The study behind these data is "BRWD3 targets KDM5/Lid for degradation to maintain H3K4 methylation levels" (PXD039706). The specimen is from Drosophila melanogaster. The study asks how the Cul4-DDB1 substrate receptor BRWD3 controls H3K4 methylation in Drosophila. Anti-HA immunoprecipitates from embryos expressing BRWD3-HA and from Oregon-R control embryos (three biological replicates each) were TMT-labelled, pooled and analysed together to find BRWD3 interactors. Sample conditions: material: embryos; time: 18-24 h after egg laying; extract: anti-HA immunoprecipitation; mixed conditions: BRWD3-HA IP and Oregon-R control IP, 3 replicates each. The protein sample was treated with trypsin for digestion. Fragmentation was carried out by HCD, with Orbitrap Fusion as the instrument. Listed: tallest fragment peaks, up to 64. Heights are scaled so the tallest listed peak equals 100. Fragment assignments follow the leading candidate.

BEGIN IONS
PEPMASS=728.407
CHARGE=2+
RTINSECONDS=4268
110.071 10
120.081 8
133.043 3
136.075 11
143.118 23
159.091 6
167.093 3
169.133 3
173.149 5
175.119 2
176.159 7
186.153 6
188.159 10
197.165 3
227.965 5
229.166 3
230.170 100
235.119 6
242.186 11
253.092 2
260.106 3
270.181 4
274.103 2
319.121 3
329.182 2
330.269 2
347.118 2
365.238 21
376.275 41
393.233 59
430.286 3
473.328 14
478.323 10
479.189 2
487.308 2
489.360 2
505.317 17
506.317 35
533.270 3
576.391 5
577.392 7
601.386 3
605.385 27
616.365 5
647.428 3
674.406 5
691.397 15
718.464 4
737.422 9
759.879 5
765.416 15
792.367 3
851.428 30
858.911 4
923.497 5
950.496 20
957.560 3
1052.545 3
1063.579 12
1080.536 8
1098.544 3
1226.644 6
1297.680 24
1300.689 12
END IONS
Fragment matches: 133.04: imm(C(cam)) | 136.08: imm(Y) | 159.09: imm(W) | 230.17: tag ion | 260.11: internal VC(cam) | 319.12: internal C(cam)W-CO | 347.12: internal C(cam)W | 365.24: a1 | 376.28: y1 | 393.23: b1 | 478.32: a2 | 487.31: y2-H2O | 505.32: y2 | 506.32: b2 | 577.39: a3 | 605.39: b3 | 691.40: y3 | 737.42: a4 | 765.42: b4 | 851.43: y4 | 950.50: y5 | 1052.55: a6 | 1063.58: y6 | 1080.54: b6
Best match: (tmt)-YIVC(cam)WEK(tmt), probability 0.99
Modifications: a TMT 6/10/11-plex tag on the N-terminus, carbamidomethylation on C4 and a TMT 6/10/11-plex tag on K7 | Formula: C63[13C]8H108N12[15N]2O16S | Share of listed intensity explained: 67% | Bond coverage: 6 of 6 | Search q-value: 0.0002 | From protein: Tequila, isoform G (teq, Q9VSU2) | Protein positions: 959-965